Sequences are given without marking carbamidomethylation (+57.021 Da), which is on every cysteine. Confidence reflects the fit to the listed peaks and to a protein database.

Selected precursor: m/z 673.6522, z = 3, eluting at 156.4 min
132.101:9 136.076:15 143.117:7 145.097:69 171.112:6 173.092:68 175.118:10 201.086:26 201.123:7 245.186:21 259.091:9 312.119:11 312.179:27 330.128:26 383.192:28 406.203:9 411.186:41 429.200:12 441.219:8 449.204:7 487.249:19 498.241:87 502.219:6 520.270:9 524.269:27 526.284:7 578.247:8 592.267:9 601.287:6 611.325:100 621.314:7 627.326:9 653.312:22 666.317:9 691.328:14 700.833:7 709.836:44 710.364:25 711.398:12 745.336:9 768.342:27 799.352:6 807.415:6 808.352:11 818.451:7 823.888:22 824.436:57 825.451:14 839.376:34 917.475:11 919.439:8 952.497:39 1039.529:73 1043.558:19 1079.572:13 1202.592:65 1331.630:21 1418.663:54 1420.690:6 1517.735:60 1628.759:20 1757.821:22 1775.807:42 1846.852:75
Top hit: TAAEEVSEYSQNVIGEHR
Conf.: 99%
Molecular formula: C84H131N25O33
Mass error: +0.3 ppm
Intensity explained: 72%
Cleavages seen: 15 of 17
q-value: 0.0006
Organism: Schaalia odontolytica
Measured neutral mass: 2017.935 Da
Termini: one end was not made by the enzyme
Stretches of unproven order: T1-A2, N12-V13
Fragment ions:
y1: 175.12
y2: 312.18
y3: 441.22
y4: 498.24
y5: 611.33
y7: 824.44
y8: 952.50
y9: 1039.53
y9^2: 520.27
y10: 1202.59
y11: 1331.63
y11^2: 666.32
y12: 1418.66
y12^2: 709.84
y13: 1517.74
y14^2: 823.89
y15: 1775.81
y16: 1846.85
b2: 173.09
b5: 502.22
b6: 601.29
y7-17: 807.42
y12-18^2: 700.83
y14-18: 1628.76
y15-18: 1757.82
b8-18: 799.35
a2: 145.10
int. IG-28: 143.12
int. IG: 171.11
int. AE: 201.09
int. EE: 259.09
int. AEE-18: 312.12
int. AEE: 330.13
int. AEEV: 429.20
Imm-Y: 136.08

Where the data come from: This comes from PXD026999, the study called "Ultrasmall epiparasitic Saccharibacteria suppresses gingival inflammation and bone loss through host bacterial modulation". organism=Schaalia odontolytica. Sample conditions: material: cell wall; medium: brain heart infusion (BHI) broth; time: 24 h growth; extract: mutanolysin-released cell wall proteins. Digest: trypsin. The spectra were recorded on Orbitrap Fusion.